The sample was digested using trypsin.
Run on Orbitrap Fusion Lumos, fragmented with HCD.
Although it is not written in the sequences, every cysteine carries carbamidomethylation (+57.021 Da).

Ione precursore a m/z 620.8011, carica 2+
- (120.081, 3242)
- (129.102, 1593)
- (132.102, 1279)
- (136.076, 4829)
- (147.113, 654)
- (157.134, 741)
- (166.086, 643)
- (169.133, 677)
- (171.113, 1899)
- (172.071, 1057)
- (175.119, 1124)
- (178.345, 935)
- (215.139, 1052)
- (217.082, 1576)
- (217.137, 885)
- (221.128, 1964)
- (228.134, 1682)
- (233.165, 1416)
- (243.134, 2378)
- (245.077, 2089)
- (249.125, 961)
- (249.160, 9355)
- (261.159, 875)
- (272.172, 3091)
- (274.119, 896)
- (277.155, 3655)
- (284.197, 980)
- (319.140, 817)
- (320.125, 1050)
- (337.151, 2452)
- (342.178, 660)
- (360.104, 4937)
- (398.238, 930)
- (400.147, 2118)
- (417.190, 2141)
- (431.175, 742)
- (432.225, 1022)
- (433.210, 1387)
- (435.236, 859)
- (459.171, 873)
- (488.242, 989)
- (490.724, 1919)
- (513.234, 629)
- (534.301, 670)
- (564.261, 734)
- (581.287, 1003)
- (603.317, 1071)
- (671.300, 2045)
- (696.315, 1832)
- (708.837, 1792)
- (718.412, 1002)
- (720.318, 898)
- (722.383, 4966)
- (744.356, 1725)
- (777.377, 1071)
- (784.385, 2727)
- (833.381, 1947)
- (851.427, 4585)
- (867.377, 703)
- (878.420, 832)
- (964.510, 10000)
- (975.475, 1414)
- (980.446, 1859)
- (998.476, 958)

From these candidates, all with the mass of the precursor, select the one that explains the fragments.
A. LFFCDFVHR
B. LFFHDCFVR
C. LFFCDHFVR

B
The counts of b and y ions that match are 7 for A, 9 for B and 7 for C.

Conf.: almost certain, 99%
Annotation: 175.119 = y1, 581.287 = y4, 696.315 = y5, 833.381 = y6, 417.190 = y6 2+, 980.446 = y7, 490.724 = y7 2+, 564.261 = y8 2+, 261.159 = b2, 233.165 = a2, 120.081 = immonium F
Probably mixed in: DEDVLGTLHED (2+), giving 245.077 = b2, 360.104 = b3, 400.147 = y3, 459.171 = b4, 513.234 = y4, 671.300 = y6, 784.385 = y7, 998.476 = y9